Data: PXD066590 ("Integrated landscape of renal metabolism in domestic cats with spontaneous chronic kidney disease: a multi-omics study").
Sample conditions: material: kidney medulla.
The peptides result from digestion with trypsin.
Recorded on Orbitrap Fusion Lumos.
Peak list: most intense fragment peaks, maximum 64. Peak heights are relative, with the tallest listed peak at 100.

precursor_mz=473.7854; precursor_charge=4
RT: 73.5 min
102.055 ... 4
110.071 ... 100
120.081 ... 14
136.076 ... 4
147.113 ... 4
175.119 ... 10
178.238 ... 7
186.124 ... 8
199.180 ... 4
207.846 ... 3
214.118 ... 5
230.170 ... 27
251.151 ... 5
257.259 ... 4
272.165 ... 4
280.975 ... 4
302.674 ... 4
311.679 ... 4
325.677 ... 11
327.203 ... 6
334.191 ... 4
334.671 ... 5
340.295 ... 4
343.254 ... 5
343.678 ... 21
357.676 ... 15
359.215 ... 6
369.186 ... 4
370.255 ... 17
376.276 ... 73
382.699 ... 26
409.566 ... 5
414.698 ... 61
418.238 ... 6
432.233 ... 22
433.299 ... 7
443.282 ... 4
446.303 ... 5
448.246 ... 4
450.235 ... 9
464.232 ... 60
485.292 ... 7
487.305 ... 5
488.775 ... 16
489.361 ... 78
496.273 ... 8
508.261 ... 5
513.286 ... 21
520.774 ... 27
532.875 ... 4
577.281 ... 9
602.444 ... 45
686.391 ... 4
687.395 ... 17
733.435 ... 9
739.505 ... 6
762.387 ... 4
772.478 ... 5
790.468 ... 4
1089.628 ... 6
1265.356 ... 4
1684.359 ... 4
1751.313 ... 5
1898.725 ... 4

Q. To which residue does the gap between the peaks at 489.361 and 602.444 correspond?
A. The gap comes to 113.083. The residue that fits is leucine or isoleucine (L/I), residue mass 113.084.

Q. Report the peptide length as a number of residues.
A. A total of 12 residues.

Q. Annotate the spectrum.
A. imm. E (102.055), imm. H (110.071), int NV-CO (186.124), int NV (214.118), cleaved tag (230.170), int LH (251.151), int NVL (327.203), b4^2 (357.676), y4^2 (370.255), y1 (376.276), b5^2 (414.698), b2 (448.246), b6^2 (464.232), y2 (489.361), b3-CH4SO (513.286), b7^2 (520.774), y7^2 (532.875), b3 (577.281), y3 (602.444), y4 (739.505), b8-CH4SO (1089.628)

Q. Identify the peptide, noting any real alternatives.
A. {"[TMT6plex]-M[Oxidation]AEHNVLLHLIK[TMT6plex]": 0.99}

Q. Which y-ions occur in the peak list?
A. y1, y2, y3, y4 and y7.

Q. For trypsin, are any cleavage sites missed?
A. There are none.